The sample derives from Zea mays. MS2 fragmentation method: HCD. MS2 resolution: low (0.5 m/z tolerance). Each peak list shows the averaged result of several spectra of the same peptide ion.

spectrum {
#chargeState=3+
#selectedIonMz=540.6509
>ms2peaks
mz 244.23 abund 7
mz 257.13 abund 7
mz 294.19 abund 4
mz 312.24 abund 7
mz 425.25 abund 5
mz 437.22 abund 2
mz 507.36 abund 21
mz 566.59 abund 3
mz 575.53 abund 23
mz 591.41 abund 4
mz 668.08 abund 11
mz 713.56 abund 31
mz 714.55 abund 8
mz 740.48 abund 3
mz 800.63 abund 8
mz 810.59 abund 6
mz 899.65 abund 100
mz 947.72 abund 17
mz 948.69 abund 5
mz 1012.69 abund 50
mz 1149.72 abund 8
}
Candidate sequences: {"TIAANHLWQLVVVR": 0.90}
PTMs: none | Elemental formula: C75H122N22O18 | Monoisotopic mass: 1618.9307 Da | Share of listed intensity explained: 71% | Cleavages seen: 5 of 13 | Residues whose order the peaks leave open: T1-A3, A4-N5, Q9-R14
Assigned peaks: y2-NH3 = 257.13, y9^2 = 575.53, b6-NH3 = 591.41, y11^2 = 668.08, y6 = 713.56, y7 = 899.65, y8 = 1012.69, y9 = 1149.72